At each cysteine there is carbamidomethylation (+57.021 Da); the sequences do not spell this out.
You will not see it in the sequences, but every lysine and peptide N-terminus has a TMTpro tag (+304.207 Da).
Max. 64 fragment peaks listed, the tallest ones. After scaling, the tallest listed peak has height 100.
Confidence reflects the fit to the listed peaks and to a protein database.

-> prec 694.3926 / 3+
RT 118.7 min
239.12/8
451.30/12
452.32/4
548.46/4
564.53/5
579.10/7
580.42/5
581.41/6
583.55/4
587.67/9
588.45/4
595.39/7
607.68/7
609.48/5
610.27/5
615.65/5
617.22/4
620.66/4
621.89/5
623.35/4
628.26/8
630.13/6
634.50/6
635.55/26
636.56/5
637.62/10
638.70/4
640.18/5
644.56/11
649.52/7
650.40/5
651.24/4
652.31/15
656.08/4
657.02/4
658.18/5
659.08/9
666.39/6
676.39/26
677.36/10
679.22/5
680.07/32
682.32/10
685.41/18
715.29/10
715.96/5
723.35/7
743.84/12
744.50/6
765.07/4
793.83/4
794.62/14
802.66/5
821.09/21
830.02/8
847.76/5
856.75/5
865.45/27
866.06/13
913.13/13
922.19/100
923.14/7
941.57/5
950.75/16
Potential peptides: {"VEWIAAVTIAAGTAAIGY": "90%"}
Formula: C91[13C]7H154N20[15N]2O27; Calculated mass: 2080.1529 Da; Cleavages seen: 7 of 17; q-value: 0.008; Precursor neutral mass: 2080.156 Da; Order taken from the database: V1-I9, T13-A15
Matched peaks: b16++ (922.19), b10++ (680.07), b15++ (865.45), b9-H2O++ (635.55), b14-H2O++ (821.09), b17++ (950.75), y7 (652.31), b13++ or y9 (794.62), b16-H2O++ (913.13), b12++ (743.84), b9++ (644.56), b11++ (715.29), y2 (239.12), y6 (595.39), y8 (723.35)

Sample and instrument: The sample originates from Homo sapiens. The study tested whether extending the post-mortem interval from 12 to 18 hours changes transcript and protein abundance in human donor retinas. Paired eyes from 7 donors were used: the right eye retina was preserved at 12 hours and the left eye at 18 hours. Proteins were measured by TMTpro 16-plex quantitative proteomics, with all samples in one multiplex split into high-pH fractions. Conditions of this sample: material: retina (macular punch inferior to fovea); mixed in multiplex: post-mortem interval 12 h and 18 h, 7 donors; fraction: high pH fraction 90% acetonitrile. The proteins were cleaved with trypsin. Setup: Orbitrap Eclipse, CID. Fragments were measured at unit resolution, so match them within 0.5 m/z.